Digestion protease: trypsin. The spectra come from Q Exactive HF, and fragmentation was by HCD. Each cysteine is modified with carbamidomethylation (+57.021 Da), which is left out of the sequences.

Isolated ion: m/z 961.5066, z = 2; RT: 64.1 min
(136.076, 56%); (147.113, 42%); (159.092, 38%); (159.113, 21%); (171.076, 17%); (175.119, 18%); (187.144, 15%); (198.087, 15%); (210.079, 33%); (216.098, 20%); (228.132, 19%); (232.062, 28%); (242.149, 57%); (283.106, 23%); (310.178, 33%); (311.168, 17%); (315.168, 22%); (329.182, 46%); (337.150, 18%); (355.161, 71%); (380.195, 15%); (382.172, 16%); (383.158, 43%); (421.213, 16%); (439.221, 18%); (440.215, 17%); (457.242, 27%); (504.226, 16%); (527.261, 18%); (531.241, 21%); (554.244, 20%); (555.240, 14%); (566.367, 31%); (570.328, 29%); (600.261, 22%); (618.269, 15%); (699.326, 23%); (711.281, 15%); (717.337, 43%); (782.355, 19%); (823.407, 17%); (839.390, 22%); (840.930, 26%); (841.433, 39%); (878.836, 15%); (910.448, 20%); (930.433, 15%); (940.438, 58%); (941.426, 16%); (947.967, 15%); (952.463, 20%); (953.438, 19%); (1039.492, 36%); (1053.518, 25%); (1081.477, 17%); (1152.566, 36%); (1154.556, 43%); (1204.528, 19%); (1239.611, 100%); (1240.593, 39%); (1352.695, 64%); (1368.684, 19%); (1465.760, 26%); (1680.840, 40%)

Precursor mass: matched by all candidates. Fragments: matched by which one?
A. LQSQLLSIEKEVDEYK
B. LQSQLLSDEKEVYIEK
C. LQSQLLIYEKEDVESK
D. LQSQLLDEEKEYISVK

A, peptide LQSQLLSIEKEVDEYK.

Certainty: 99%
Ion assignments:
147.113,y1+
310.178,y2+
439.221,y3+
554.244,y4+
782.355,y6+
910.448,y7+
1039.492,y8+
1152.566,y9+
1239.611,y10+
1352.695,y11+
1465.760,y12+
1680.840,y14+
840.930,y14++
242.149,b2+
329.182,b3+
457.242,b4+
570.328,b5+
421.213,y3-H2O+
311.168,b3-H2O+
440.215,b4-NH3+
198.087,int. QS-H2O
216.098,int. QS
136.076,Imm-Y
841.433,y14++ isotope